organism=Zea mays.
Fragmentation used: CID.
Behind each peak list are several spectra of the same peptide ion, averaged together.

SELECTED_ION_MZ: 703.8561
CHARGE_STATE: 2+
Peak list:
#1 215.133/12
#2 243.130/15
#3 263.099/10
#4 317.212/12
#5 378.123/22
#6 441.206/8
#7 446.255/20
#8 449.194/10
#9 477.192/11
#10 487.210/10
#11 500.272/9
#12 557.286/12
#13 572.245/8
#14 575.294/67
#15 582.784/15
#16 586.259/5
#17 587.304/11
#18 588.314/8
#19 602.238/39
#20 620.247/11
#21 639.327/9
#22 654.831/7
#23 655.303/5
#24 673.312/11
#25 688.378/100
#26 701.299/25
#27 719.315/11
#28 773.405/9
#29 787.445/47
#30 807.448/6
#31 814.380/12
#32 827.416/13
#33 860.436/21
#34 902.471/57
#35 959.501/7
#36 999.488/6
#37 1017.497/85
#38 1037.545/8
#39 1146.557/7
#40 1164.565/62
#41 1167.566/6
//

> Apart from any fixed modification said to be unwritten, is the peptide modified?
No reportable modification.

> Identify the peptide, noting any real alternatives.
  ELFDDVIEELGK, probability 99%

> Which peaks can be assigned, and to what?
a2: 215.133
b2: 243.130
FD internal: 263.099
y3: 317.212
FDD internal: 378.123
y4: 446.255
FDDV internal: 477.192
b4-H2O: 487.210
y5-H2O: 557.286
y5: 575.294
y10++: 582.784
b5-H2O: 602.238
b5: 620.247
y11++: 639.327
y6: 688.378
b6-H2O: 701.299
b6: 719.315
y7: 787.445
b7-H2O: 814.380
y8: 902.471
y9-H2O: 999.488
y9: 1017.497
y10-H2O: 1146.557
y10: 1164.565

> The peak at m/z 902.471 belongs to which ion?
m/z 902.471 is y8: the last 8 residues (DVIEELGK), charge 1+.

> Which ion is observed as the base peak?
m/z 688.378 is identified as y6, representing the last 6 residues (IEELGK), charge 1+.

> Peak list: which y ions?
y3, y4, y5, y6, y7, y8, y9, y10 and y11.